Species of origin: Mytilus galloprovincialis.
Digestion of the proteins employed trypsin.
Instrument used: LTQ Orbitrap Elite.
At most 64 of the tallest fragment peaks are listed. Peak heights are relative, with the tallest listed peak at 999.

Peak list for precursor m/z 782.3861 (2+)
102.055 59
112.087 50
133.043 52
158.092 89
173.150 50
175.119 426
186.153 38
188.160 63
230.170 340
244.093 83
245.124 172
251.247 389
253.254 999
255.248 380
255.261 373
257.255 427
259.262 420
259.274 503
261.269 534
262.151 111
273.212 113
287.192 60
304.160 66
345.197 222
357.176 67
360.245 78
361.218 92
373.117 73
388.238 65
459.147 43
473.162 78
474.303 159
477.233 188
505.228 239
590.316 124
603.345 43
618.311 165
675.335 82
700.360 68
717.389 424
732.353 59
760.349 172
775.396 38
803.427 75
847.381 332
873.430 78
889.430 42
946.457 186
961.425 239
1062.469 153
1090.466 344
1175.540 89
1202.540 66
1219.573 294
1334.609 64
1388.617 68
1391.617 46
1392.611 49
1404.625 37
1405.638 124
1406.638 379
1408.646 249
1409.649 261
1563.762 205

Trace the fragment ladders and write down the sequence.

The 2+ precursor at m/z 782.3861 corresponds to a neutral mass of 1562.758 Da.

y-ion ladder, read starting at the C-terminus, from H2O plus a proton (19.018):
y1 175.119: +156.101 = R
y2 262.151: +87.032 = S
y3 361.218: +99.067 = V
y4 474.303: +113.085 = L/I
y5 603.345: +129.042 = E
y6 717.389: +114.044 = N
y8 889.430: +172.041 = tentatively D + G, order unknown
y9 946.457: +57.027 = G
y11 1219.573: +273.116 = tentatively C(+57.02) + L/I, or S + W, order unknown
From: last y ion; to: whole peptide (MH+); difference: 344.19 = D with the terminal +229.16

b series read N-terminus first; origin at a proton (1.007):
b1 345.197: +344.190 = D with the terminal +229.16
b2 505.228: +160.031 = C(+57.02)
b3 618.311: +113.083 = L/I
b4 675.335: +57.024 = G
b5 732.353: +57.018 = G
b6 847.381: +115.028 = D
b7 961.425: +114.044 = N
b8 1090.466: +129.041 = E

The peptide that matches is [TMT6plex]-DC[Carbamidomethyl]LGGDNELVSR, with a calculated mass of 1562.756 Da. Telling L from I takes more than these masses.

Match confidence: 99%
Interpreted peaks:
- 175.119: y1 +R
- 262.151: y2 +S
- 361.218: y3 +V
- 474.303: y4 +L
- 603.345: y5 +E
- 717.389: y6 +N
- 889.430: y8 +GD
- 946.457: y9 +G
- 1219.573: y11 +C[Carbamidomethyl]L
- 345.197: b1 +[TMT6plex]-D
- 505.228: b2 +C[Carbamidomethyl]
- 618.311: b3 +L
- 675.335: b4 +G
- 732.353: b5 +G
- 847.381: b6 +D
- 961.425: b7 +N
- 1090.466: b8 +E
- 158.092: y1-NH3
- 245.124: y2-NH3
- 700.360: y6-NH3
- 1202.540: y11-NH3
- 477.233: a2
- 590.316: a3
- 1062.469: a8
- 1563.762: p
- 357.176: NEL internal
- 102.055: E immonium
- 112.087: R-NH3 immonium
- 133.043: C(cam) immonium
- 230.170: whole tag